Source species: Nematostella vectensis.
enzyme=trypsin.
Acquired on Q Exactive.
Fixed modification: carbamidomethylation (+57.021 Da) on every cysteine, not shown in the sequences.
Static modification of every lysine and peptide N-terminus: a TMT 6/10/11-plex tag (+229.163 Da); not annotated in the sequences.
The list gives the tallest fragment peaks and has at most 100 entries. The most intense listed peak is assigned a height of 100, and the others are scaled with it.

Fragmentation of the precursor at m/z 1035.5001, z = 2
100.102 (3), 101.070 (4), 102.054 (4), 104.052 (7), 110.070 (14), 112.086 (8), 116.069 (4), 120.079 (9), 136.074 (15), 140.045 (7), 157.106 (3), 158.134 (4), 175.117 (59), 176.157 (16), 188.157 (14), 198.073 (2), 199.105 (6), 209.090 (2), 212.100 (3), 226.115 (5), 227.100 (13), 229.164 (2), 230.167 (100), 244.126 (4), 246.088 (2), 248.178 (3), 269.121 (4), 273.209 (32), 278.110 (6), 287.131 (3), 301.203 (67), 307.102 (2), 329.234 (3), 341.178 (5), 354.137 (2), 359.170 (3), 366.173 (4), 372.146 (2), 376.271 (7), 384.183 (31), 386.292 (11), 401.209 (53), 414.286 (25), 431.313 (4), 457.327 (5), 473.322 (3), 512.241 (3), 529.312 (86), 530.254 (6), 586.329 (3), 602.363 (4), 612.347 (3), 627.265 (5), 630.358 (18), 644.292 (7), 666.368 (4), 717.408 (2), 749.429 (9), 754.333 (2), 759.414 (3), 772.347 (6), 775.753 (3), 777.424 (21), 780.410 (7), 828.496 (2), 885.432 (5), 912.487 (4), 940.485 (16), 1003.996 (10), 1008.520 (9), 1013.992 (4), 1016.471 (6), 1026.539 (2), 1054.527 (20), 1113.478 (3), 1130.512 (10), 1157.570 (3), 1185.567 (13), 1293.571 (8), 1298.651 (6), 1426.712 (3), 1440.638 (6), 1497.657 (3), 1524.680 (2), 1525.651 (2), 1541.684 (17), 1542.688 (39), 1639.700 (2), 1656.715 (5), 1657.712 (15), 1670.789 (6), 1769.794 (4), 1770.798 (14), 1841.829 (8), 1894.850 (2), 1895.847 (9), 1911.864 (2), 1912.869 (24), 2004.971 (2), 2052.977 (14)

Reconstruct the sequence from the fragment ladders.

The precursor sits at m/z 1035.5001 with charge 2+, so the neutral mass is 2068.986 Da.

y fragments, read from the C-terminus, starting with one water and one proton (19.018):
y1 175.117: +156.099 = R
y3 401.209: +226.092 = a gap (could be E + P, in either order)
y4 530.254: +129.045 = E
y5 644.292: +114.038 = N
y6 772.347: +128.055 = Q
y7 885.432: +113.085 = L/I
y8 1016.471: +131.039 = M
y9 1130.512: +114.041 = N
y10 1293.571: +163.059 = Y
y11 1440.638: +147.067 = F
y12 1541.684: +101.046 = T
y13 1656.715: +115.031 = D
y14 1769.794: +113.079 = L/I
Step from the last y ion to MH+: 300.20 = A with the terminal +229.16

b-ion series, N-terminus onward, starting at 1.007 (a proton):
b1 301.203: +300.196 = A with the terminal +229.16
b2 414.286: +113.083 = L/I
b3 529.312: +115.026 = D
b4 630.358: +101.046 = T
b5 777.424: +147.066 = F
b6 940.485: +163.061 = Y
b7 1054.527: +114.042 = N
b8 1185.567: +131.040 = M
b9 1298.651: +113.084 = L/I
b10 1426.712: +128.061 = Q

Together the steps give ALDTFYNMLQNE[gap 226.092]R, with each open stretch written as its mass. L stands for leucine or isoleucine, which have the same mass.

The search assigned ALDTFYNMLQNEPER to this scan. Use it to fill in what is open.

226.092: PE, 226.095 by calculation
Its calculated mass is 2069.009 Da, and the precursor gives 2068.986.

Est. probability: 90%
Peak identities: [(101.07, "Imm-Q"), (102.05, "Imm-E"), (104.05, "Imm-M"), (112.09, "Imm-R-NH3"), (120.08, "Imm-F"), (136.07, "Imm-Y"), (157.11, "y1-H2O"), (175.12, "y1"), (199.11, "internal EP-CO"), (209.09, "internal EP-H2O"), (227.10, "internal EP"), (230.17, "intact tag"), (246.09, "internal NM"), (273.21, "a1"), (278.11, "internal YN"), (287.13, "y2-NH3"), (301.20, "b1"), (354.14, "internal QNE-H2O"), (359.17, "internal NML"), (372.15, "internal QNE"), (384.18, "y3-NH3"), (386.29, "a2"), (401.21, "y3"), (414.29, "b2"), (512.24, "y4-H2O"), (529.31, "b3"), (530.25, "y4"), (602.36, "a4"), (612.35, "b4-H2O"), (627.27, "y5-NH3"), (630.36, "b4"), (644.29, "y5"), (749.43, "a5"), (754.33, "y6-H2O"), (759.41, "b5-H2O"), (772.35, "y6"), (777.42, "b5"), (885.43, "y7"), (912.49, "a6"), (940.49, "b6"), (1016.47, "y8"), (1026.54, "a7"), (1054.53, "b7"), (1113.48, "y9-NH3"), (1130.51, "y9"), (1157.57, "a8"), (1185.57, "b8"), (1293.57, "y10"), (1298.65, "b9"), (1426.71, "b10"), (1440.64, "y11"), (1541.68, "y12"), (1656.72, "y13"), (1769.79, "y14")]